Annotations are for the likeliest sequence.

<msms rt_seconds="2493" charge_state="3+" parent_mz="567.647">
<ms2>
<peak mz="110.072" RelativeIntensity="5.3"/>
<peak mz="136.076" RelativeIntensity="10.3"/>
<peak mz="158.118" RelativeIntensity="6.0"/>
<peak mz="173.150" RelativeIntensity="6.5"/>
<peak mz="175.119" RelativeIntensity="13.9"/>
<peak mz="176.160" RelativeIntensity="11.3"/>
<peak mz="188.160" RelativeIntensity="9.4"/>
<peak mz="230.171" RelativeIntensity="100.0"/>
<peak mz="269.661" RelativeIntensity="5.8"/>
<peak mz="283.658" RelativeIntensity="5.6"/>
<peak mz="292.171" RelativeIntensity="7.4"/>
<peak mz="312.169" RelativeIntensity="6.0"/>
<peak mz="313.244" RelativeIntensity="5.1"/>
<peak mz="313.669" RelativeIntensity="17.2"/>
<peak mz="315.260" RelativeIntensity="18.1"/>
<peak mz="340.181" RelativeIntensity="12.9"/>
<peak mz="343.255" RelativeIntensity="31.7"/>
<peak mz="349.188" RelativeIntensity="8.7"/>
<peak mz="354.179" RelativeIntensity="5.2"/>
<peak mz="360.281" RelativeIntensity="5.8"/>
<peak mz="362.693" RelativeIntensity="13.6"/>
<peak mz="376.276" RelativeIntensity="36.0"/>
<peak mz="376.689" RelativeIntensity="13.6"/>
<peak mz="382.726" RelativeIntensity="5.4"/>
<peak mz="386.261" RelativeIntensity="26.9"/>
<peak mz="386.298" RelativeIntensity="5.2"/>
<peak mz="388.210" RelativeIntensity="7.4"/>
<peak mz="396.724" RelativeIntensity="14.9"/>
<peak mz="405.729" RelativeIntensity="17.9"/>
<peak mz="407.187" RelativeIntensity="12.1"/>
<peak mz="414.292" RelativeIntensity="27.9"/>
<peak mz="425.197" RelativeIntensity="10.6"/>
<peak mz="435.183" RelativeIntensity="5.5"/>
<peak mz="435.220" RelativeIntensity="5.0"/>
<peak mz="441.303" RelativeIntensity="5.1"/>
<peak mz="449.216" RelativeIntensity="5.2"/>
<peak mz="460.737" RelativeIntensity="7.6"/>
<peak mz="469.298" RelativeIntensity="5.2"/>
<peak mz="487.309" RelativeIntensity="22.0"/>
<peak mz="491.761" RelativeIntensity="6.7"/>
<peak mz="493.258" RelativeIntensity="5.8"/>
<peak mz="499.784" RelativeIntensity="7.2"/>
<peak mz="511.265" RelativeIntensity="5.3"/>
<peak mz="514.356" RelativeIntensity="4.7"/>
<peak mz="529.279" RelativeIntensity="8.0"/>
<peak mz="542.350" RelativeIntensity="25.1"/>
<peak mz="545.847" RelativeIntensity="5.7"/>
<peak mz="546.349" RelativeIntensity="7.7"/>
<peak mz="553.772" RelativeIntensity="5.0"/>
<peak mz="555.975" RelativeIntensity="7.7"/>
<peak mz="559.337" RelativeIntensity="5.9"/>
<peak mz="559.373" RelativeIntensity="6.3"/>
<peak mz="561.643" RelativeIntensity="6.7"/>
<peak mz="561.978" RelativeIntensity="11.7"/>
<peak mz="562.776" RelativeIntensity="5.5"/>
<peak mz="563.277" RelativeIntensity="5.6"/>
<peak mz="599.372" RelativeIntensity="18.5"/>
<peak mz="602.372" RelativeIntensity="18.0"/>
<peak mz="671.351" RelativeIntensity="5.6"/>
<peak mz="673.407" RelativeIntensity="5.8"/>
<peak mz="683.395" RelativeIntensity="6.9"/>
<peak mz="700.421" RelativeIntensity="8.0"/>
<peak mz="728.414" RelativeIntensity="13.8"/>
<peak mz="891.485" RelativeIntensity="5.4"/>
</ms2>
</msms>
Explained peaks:
230.17 tag ion
376.28 y1
343.26 b1
414.29 b2
542.35 b3
599.37 b4
315.26 a1
405.73 y5++
313.67 y3++
396.72 y5-H2O++
728.41 b5
340.18 y4-H2O++
561.98 p-H2O+++ 13C
136.08 imm Y
349.19 y4++
700.42 a5
529.28 y2
561.64 p-H2O+++
435.18 IAPE[Cation:Al] internal
891.49 b6
511.27 y2-H2O
386.30 a2
514.36 a3
Assignment: [TMT6plex]-LAQGEYIAPEK[TMT6plex] with an aluminium ion in place of three protons (+23.958 Da); the site is not settled
Conf.: strong

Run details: The sample is from Mus musculus. Sample details: strain: C57BL/6 background; material: tibialis anterior muscle; health: mixed: healthy and Duchenne muscular dystrophy models; time: 16 weeks of age; multiplexed genotypes: wild type, mdx, mdx52 (3 mice each); fraction: IEF fraction 54. The proteins underwent trypsin digestion. The instrument in this experiment was Q Exactive; ions were fragmented by HCD.